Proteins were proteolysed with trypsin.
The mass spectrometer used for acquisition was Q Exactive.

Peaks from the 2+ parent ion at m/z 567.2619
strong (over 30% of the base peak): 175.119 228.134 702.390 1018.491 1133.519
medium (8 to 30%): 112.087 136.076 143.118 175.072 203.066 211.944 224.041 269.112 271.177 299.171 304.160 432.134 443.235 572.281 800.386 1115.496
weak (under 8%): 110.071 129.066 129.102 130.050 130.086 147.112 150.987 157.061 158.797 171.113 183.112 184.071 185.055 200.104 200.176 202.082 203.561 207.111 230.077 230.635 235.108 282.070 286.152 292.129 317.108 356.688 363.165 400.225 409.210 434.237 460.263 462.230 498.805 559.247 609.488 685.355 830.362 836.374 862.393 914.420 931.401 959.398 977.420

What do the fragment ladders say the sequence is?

The precursor's neutral mass is 1132.509 Da, given m/z 567.2619 and charge 2+.

Beginning at water plus a proton (19.018), read the y ions from the C-terminus:
y1 175.119: +156.101 = R
y2 304.160: +129.041 = E
y3 460.263: +156.103 = R
y5 702.390: +242.127 = a gap that could be E + L/I, or K + N
y ion 1018.491: +316.101 = a stretch that the mass alone does not identify
MH+ - last y ion: 115.03 = D

b series, read from the N-terminus, starting from a proton (1.007):
b2 203.066: +202.059 = a gap that could be A + M, or C + V, or D + S
b3 317.108: +114.042 = N
b4 432.134: +115.026 = D
b ion 830.362: +398.228 = a stretch that the mass alone does not identify
b ion 959.398: +129.036 = E
MH+ minus water minus the last b ion: 156.11 = R

The complement of y 1018.491 lies 87.03 from b 203.066: S

What the steps support is DSND{242.127}RER; they leave the rest open.

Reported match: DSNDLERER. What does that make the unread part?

242.127: LE, 242.127 by calculation
Whole peptide: calculated 1132.511 Da, measured 1132.509.

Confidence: 0.99
Labelled peaks: 175.119 y1+ | 304.160 y2+ | 460.263 y3+ | 702.390 y5+ | 409.210 y6++ | 1018.491 y8+ | 203.066 b2+ | 317.108 b3+ | 432.134 b4+ | 830.362 b7+ | 959.398 b8+ | 286.152 y2-H2O+ | 443.235 y3-NH3+ | 572.281 y4-NH3+ | 685.355 y5-NH3+ | 800.386 y6-NH3+ | 914.420 y7-NH3+ | 185.055 b2-H2O+ | 175.072 a2+ | 1133.519 parent+ | 112.087 immonium R-NH3